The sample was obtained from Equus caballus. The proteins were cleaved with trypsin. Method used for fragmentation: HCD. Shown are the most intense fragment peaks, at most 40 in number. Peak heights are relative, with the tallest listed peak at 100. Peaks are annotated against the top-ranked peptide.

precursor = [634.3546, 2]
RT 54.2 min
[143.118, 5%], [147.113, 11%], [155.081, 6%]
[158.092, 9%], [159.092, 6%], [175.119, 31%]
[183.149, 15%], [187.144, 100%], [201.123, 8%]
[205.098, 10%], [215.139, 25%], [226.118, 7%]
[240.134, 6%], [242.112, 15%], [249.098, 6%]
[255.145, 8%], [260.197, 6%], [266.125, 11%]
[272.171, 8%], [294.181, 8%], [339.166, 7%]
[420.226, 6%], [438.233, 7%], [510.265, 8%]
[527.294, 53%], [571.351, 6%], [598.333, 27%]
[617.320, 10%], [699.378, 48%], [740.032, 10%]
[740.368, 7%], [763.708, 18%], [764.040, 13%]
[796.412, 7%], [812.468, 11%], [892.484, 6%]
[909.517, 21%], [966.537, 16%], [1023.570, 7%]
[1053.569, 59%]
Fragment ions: 175.12 is y_1 +R | 272.17 is y_2 +P | 527.29 is y_5 +PAS | 598.33 is y_6 +A | 699.38 is y_7 +T | 812.47 is y_8 +L | 966.54 is y_10 +GP | 1053.57 is y_11 +S | 215.14 is b_2 +TI | 158.09 is y_1-NH3 | 255.15 is y_2-NH3 | 510.27 is y_5-NH3 | 892.48 is y_9-NH3 | 438.23 is b_5-H2O | 187.14 is a_2 | 155.08 is int(GP) | 201.12 is int(IS) | 240.13 is int(APA) | 242.11 is int(SGP)
Leading candidate: TISGPLTAPASPR
Estimated confidence: very high
Molecular formula: C55H94N16O18
Calculated monoisotopic mass: 1266.6932 Da
Error: +1.1 ppm
Backbone bonds with an ion: 8 of 12
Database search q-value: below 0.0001
Source protein: WAS/WASL interacting protein family member 3 (WIPF3, A0A3Q2HRM1)
Taxon: Equus caballus
Order taken from the database: T1-I2, G4-P5, P9-S11